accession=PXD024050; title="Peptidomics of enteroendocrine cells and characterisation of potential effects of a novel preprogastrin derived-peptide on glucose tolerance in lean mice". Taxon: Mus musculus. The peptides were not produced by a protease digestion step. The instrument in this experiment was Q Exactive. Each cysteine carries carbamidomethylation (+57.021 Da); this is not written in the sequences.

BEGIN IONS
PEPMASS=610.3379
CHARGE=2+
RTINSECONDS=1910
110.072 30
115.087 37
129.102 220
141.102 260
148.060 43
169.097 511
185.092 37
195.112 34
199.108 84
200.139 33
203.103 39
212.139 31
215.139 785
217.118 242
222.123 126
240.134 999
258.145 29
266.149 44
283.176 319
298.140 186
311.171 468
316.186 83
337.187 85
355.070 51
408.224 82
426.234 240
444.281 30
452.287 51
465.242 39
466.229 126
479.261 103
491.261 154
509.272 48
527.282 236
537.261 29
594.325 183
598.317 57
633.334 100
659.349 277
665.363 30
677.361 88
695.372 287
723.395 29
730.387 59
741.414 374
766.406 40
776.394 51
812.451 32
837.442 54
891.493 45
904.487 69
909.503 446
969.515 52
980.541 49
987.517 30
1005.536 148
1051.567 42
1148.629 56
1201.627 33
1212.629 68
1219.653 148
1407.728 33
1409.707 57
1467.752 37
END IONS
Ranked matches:
- APAAPAPAEKTPV	very strong
Mods: none | Chemical formula: C55H90N14O17 | Precursor error: +0.3 ppm | Bond coverage: 9 of 12 | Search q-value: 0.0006 | Protein match: Histone H1.4 (H1-4, P43274) | Organism: Mus musculus | Observed mass: 1218.661 Da
Ions assigned:
y2: 215.139
y3: 316.186
y4: 444.281
y7: 741.414
y8: 812.451
y9: 909.503
y10: 980.541
y12: 1148.629
b2: 169.097
b3: 240.134
b4: 311.171
b5: 408.224
b6: 479.261
b9: 776.394
b10: 904.487
b11: 1005.536
y9-18: 891.493
b3-18: 222.123
b11-18: 987.517
a2: 141.102
a3: 212.139
a4: 283.176
internal TP: 199.108
internal EK: 258.145
internal PAP: 266.149
internal PAE: 298.140
internal PAAP: 337.187
internal PAEK: 426.234
internal PAPAE: 466.229
internal PAEKT: 527.282
internal PAPAEK: 594.325